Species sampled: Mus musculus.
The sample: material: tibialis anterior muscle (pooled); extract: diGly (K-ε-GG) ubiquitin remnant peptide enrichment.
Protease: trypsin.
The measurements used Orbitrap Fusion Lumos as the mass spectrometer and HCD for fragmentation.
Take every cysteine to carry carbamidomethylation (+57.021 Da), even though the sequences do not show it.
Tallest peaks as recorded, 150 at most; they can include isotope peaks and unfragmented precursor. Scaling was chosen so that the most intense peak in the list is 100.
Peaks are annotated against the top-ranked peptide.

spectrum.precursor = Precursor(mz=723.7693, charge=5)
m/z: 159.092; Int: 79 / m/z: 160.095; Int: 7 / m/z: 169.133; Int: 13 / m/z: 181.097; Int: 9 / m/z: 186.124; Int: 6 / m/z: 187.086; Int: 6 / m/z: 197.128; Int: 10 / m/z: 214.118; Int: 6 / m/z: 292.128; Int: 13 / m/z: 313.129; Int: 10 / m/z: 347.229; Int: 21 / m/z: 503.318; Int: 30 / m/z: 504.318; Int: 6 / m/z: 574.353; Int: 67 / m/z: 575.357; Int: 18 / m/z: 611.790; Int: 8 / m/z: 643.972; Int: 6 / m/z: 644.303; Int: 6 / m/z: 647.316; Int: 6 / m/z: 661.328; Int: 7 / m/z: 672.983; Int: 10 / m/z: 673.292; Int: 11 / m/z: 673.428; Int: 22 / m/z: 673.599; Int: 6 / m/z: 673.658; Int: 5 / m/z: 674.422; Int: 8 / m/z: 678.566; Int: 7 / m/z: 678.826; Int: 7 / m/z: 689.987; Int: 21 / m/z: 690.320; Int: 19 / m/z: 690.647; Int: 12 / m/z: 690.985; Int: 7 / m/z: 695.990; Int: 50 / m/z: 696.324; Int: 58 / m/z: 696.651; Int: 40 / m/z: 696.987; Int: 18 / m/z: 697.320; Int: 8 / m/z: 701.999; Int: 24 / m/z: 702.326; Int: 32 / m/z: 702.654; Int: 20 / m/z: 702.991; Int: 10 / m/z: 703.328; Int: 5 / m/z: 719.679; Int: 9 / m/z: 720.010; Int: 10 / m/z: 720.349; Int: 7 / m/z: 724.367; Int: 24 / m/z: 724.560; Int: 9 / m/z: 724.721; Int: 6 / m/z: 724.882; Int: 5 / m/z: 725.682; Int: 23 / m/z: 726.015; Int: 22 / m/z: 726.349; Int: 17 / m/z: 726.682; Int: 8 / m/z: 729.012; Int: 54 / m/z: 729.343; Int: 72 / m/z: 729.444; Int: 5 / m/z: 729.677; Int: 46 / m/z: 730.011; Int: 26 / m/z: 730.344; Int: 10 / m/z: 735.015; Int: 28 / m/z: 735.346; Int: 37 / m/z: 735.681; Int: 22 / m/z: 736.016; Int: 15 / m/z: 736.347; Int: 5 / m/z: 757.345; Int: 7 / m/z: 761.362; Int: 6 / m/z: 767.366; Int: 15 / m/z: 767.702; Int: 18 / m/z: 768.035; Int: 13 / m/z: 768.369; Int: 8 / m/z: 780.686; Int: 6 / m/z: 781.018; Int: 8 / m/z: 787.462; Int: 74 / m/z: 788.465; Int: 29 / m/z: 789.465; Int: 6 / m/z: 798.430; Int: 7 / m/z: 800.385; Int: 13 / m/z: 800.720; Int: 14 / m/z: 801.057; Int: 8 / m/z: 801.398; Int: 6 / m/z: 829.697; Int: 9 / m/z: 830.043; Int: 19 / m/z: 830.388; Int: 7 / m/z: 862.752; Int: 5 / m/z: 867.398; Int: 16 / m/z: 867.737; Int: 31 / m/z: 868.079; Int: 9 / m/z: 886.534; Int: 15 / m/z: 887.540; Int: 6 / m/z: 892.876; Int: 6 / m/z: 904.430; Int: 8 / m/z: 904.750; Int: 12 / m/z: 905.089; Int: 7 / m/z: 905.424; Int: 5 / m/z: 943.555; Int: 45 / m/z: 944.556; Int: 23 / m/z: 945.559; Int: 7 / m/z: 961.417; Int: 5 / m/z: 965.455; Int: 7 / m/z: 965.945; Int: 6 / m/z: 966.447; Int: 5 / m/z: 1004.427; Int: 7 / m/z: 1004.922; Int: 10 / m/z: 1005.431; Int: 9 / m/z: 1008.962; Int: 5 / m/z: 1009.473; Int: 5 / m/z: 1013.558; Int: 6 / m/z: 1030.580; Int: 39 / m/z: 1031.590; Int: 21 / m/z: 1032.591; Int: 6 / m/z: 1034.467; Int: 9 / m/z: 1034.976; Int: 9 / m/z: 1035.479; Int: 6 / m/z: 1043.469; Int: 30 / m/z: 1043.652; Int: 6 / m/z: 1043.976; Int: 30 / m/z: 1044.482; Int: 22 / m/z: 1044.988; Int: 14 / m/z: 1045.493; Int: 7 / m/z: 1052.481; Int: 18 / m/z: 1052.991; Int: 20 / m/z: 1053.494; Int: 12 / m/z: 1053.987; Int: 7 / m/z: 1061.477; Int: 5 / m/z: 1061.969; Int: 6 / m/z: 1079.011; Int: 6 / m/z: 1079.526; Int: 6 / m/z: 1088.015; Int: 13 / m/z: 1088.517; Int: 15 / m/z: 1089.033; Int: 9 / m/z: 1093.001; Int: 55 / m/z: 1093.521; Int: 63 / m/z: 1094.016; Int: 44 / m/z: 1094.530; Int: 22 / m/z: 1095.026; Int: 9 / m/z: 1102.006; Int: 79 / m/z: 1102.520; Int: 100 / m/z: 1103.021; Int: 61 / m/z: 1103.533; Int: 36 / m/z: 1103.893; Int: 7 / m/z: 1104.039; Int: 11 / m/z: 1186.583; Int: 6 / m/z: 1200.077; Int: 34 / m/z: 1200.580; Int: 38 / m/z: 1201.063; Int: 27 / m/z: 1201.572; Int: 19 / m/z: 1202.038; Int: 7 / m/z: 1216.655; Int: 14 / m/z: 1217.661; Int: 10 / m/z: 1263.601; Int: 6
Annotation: 347.229 y3; 503.318 y5; 574.353 y6; 673.428 y7; 787.462 y8; 886.534 y9; 943.555 y10; 1030.580 y11; 1216.655 y12; 798.430 y24+++; 611.790 b11++; 661.328 b12++; 965.455 b18++; 643.972 b18+++; 1008.962 b19++; 672.983 b19+++; 1052.481 b20++; 701.999 b20+++; 1102.006 b21++; 735.015 b21+++; 767.366 b22+++; 1200.077 b23++; 800.385 b23+++; 1013.558 y11-NH3; 1043.469 b20-H2O++; 1093.001 b21-H2O++; 169.133 int VP-CO; 186.124 int VN-CO; 197.128 int VP; 214.118 int VN; 159.092 Imm-W; 160.095 Imm-W 13C; 504.318 y5 13C; 575.357 y6 13C; 644.303 b18+++ 13C; 735.346 b21+++ 13C; 735.681 b21+++ 13C2; 736.016 b21+++ 13C3; 767.702 b22+++ 13C; 768.035 b22+++ 13C2; 768.369 b22+++ 13C3; 788.465 y8 13C; 789.465 y8 13C2; 800.720 b23+++ 13C; 801.057 b23+++ 13C2; 801.398 b23+++ 13C3; 887.540 y9 13C; 944.556 y10 13C; 945.559 y10 13C2; 1009.473 b19++ 13C; 1031.590 y11 13C; 1032.591 y11 13C2; 1043.976 b20-H2O++ 13C; 1044.482 b20-H2O++ 13C2; 1044.988 b20-H2O++ 13C3; 1052.991 b20++ 13C; 1053.494 b20++ 13C2; 1053.987 b20++ 13C3; 1200.580 b23++ 13C; 1217.661 y12 13C
Peptide: LGVHALSCHGW(+3.99)VLGEHGDSSVPVWSGVNVAGVSLK (prob. 0.80)
Precursor neutral mass: 3613.810 Da